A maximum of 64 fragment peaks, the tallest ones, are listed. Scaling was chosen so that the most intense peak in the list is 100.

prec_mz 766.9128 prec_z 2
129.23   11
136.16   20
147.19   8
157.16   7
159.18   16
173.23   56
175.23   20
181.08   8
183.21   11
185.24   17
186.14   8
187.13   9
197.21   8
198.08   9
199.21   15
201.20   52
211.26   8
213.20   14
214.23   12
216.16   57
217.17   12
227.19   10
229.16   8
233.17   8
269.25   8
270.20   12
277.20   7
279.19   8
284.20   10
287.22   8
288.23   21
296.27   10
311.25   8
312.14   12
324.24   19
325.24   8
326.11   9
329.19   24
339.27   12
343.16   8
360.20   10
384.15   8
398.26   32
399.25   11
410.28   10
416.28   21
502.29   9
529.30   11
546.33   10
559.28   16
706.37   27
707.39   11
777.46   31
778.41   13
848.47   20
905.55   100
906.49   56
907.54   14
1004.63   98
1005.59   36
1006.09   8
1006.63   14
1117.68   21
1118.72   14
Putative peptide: SISQIVGAAFGAAGQR (99%)
Formula: C66H109N21O21; Calculated monoisotopic mass: 1531.8107 Da; Neutral mass: 1531.811 Da; Residues whose order the peaks leave open: S1-I2, G14-Q15
Fragment matches:
129.23   11 unknown
136.16   20 unknown
147.19   8 unknown
157.16   7 y1-H2O
159.18   16 unknown
173.23   56 a2
175.23   20 y1
181.08   8 unknown
183.21   11 b2-H2O
185.24   17 unknown
186.14   8 unknown
187.13   9 unknown
197.21   8 unknown
198.08   9 unknown
199.21   15 unknown
201.20   52 b2
211.26   8 unknown
213.20   14 unknown
214.23   12 unknown
216.16   57 unknown
217.17   12 unknown
227.19   10 unknown
229.16   8 unknown
233.17   8 unknown
269.25   8 unknown
270.20   12 b3-H2O
277.20   7 unknown
279.19   8 unknown
284.20   10 unknown
287.22   8 unknown
288.23   21 b3
296.27   10 unknown
311.25   8 unknown
312.14   12 unknown
324.24   19 unknown
325.24   8 unknown
326.11   9 unknown
329.19   24 unknown
339.27   12 unknown
343.16   8 y3-NH3
360.20   10 y3
384.15   8 unknown
398.26   32 b4-H2O
399.25   11 unknown
410.28   10 unknown
416.28   21 b4
502.29   9 y5
529.30   11 b5
546.33   10 unknown
559.28   16 y6
706.37   27 y7
707.39   11 y7 iso1
777.46   31 y8
778.41   13 y8 iso1
848.47   20 y9
905.55   100 y10
906.49   56 y10 iso1
907.54   14 unknown
1004.63   98 y11
1005.59   36 y11 iso1
1006.09   8 unknown
1006.63   14 unknown
1117.68   21 y12
1118.72   14 y12 iso1

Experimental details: Species sampled: Apis mellifera. Conditions of this sample: material: hemocytes; extract: cell-surface tryptic shaving peptides. The protease used was trypsin. The fragmentation method was HCD, and the measurements were made on Orbitrap Exploris 240. Fragment m/z values are accurate only to about 0.5.